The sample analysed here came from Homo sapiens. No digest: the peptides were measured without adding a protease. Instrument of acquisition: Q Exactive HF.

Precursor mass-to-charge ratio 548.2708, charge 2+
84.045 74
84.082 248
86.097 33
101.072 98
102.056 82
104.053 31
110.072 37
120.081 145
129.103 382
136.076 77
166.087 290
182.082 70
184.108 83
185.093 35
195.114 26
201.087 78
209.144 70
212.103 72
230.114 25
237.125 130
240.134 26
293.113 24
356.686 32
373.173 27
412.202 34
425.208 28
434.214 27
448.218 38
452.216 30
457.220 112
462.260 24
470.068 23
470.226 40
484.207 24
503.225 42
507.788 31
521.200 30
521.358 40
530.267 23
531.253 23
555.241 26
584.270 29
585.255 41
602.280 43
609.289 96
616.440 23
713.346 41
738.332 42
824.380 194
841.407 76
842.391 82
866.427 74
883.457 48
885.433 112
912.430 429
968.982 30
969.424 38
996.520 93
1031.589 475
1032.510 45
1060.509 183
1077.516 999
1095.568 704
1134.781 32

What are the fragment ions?
166.087: y1+ | 237.125: y2+ | 609.289: y5+ | 738.332: y6+ | 866.427: y7+ | 230.114: b2+ | 602.280: b5+ | 425.208: y7-NH3++ | 212.103: b2-H2O+ | 470.226: b4-NH3+ | 584.270: b5-H2O+ | 585.255: b5-NH3+ | 713.346: b6-NH3+ | 356.686: b6-H2O++ | 841.407: b7-H2O+ | 842.391: b7-NH3+ | 457.220: b8-NH3++ | 101.072: a1+ | 373.173: int(KED) | 84.045: Imm-E-H2O | 84.082: Imm-K-NH3 | 102.056: Imm-E | 120.081: Imm-F

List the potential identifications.
QTKEDKEAF (99%)

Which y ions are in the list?
y1, y2, y5, y6 and y7.

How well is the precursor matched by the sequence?
The m/z should be 548.2695 in theory, so the error is +2.4 ppm.